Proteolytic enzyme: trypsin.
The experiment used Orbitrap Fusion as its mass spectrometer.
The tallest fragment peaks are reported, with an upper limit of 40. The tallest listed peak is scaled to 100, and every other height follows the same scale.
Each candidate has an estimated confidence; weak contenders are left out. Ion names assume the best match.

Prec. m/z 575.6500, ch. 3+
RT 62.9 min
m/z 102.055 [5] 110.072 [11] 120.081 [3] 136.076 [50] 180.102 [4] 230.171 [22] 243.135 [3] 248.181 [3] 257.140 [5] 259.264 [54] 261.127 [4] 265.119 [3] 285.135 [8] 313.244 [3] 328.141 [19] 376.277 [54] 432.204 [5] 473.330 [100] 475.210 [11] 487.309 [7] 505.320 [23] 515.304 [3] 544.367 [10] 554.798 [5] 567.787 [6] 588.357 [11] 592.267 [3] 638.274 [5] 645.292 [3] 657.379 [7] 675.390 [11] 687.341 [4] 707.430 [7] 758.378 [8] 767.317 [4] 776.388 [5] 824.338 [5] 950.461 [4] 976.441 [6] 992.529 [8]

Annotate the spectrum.
y1	376.277
y2	473.330
y3	544.367
y4	707.430
b2	261.127
b5	592.267
b7	776.388
b6-H2O	687.341
b7-H2O	758.378
int LE	243.135
E immonium	102.055
Y immonium	136.076
intact tag	230.171

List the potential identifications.
LM(ox)TETLALEYAPK(tmt)
ID confidence: very strong

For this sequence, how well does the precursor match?
The calculated m/z equals 575.6496; accordingly, the error equals +0.7 ppm.

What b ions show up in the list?
b2, b5 and b7.

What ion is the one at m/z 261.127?
m/z 261.127 is identified as b2, representing the first 2 residues (LM), charge 1+.